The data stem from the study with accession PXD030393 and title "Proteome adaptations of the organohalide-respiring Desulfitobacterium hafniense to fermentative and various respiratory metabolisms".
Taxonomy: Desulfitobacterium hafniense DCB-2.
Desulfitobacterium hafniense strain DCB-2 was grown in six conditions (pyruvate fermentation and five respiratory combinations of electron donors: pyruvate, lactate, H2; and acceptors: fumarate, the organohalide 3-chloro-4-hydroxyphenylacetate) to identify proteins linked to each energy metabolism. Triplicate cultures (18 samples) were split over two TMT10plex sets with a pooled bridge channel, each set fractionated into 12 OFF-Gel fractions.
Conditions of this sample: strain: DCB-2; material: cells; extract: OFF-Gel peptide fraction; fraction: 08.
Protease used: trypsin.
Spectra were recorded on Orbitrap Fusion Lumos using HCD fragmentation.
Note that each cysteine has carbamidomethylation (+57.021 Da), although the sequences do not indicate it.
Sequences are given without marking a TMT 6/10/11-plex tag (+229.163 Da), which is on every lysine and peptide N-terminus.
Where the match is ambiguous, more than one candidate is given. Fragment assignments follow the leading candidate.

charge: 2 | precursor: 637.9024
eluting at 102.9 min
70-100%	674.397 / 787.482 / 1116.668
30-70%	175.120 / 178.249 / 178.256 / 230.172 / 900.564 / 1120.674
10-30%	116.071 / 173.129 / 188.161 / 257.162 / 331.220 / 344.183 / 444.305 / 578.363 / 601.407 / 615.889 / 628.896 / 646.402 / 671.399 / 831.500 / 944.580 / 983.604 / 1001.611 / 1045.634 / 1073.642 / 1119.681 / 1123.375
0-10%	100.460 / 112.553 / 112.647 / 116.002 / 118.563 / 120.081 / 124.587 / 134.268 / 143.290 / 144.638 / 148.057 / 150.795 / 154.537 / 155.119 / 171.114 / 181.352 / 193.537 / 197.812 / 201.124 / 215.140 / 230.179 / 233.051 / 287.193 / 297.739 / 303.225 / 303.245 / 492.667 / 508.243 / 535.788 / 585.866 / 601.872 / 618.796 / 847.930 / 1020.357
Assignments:
m/z 175.120: y1+
m/z 230.172: whole tag
m/z 257.162: y2-NH3+
m/z 303.225: a1+
m/z 331.220: b1+
m/z 344.183: int. LTE
m/z 444.305: b2+
m/z 601.407: y5+
m/z 628.896: parent-H2O++
m/z 646.402: a4+
m/z 674.397: b4+
m/z 787.482: b5+
m/z 831.500: y7+
m/z 900.564: b6+
m/z 944.580: y8+
m/z 983.604: b7-H2O+
m/z 1001.611: b7+
Best candidate: TLTELLTVR, probability 99%
Mods: only the fixed ones
Molecular formula: C54[13C]4H104N13[15N]O17
Calculated mass: 1273.7808 Da
Error: +7.4 ppm
Share of listed intensity explained: 45%
Bonds covered: 7 of 8
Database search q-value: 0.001
Protein match: Heat-inducible transcription repressor HrcA (hrcA, B8FUN6)
Residues: 334-342
Observed mass: 1273.790 Da
Stretches of unproven order: T3-E4